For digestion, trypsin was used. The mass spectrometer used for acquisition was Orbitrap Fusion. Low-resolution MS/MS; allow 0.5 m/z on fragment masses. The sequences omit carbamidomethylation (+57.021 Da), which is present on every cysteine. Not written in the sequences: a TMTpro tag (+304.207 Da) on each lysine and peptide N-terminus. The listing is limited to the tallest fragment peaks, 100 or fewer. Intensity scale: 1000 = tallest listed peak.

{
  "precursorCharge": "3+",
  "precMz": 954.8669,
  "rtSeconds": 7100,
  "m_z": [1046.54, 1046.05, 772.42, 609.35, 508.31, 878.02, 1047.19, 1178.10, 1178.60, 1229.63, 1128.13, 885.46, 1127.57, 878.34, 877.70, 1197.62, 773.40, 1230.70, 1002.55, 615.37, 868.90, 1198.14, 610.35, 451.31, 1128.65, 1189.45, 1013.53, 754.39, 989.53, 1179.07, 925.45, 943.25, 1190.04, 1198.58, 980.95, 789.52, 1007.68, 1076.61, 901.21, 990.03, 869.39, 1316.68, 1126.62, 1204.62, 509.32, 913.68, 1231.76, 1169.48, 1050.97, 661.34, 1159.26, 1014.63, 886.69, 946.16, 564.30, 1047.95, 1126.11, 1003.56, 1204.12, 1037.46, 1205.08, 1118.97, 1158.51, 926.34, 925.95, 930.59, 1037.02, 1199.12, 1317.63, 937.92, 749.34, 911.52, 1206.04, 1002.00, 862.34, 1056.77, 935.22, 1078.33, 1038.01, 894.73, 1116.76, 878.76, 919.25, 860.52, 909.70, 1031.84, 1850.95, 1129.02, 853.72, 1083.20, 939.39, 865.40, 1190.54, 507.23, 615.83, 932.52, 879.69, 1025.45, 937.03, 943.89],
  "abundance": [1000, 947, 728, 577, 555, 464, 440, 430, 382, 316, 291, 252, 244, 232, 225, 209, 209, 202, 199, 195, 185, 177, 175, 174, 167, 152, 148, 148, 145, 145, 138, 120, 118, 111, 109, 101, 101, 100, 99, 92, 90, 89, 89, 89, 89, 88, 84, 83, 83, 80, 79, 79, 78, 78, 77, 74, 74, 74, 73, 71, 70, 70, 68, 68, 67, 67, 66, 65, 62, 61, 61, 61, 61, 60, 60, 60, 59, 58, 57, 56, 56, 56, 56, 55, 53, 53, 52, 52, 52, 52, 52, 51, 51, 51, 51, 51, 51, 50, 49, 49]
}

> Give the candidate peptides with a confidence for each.
TAALQNVNISGSFELQLYTGK
Certainty: very strong, 99%
Other candidates: none

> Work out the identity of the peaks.
1046.54 → b17++
772.42 → y4+
609.35 → y3+
508.31 → y2+
1178.10 → b19++
1229.63 → b9+ or y20++
885.46 → y5+
1127.57 → b18++
1197.62 → b20-H2O++
773.40 → y4+ M+1
1002.55 → b7+
615.37 → b9++
868.90 → b14++
610.35 → y3+ M+1
451.31 → y1+
1013.53 → y6+
754.39 → y4-H2O+
989.53 → b16++
925.45 → b15++
789.52 → b5+
1316.68 → b10+
1126.62 → y7+
509.32 → y2+ M+1
661.34 → b4+
1014.63 → y6+ M+1
1003.56 → b7+ M+1
1317.63 → b10+ M+1
507.23 → y6++

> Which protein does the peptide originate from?
Protein-glutamine gamma-glutamyltransferase 4 (TGM4, A0A5F8AHV0), residues 498 to 518; the same sequence is also encoded elsewhere (other genes: 1).